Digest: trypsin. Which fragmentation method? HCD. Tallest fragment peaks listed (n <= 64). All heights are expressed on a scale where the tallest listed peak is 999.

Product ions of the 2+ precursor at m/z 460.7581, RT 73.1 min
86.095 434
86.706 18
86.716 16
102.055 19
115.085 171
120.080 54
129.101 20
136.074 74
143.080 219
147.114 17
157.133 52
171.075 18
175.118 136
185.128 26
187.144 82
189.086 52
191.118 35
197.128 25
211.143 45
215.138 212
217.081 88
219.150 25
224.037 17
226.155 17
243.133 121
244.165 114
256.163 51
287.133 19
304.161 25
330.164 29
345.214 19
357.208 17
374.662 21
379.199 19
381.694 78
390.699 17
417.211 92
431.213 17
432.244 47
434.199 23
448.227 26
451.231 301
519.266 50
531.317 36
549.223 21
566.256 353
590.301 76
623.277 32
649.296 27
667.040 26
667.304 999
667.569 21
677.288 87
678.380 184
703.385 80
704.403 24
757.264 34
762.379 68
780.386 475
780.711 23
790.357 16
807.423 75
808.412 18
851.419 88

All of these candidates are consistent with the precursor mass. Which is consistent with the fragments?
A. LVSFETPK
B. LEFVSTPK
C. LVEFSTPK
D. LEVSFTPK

Answer: B
Match counts for b and y ions: 4 for A, 8 for B, 5 for C and 6 for D.

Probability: 99%
What each peak is: y1 at 147.114, y2 at 244.165, y3 at 345.214, y4 at 432.244, y5 at 531.317, y6 at 678.380, y7 at 807.423, b2 at 243.133, y1-H2O at 129.101, y2-H2O at 226.155, a2 at 215.138, Imm-L/I at 86.095, Imm-E at 102.055, Imm-F at 120.080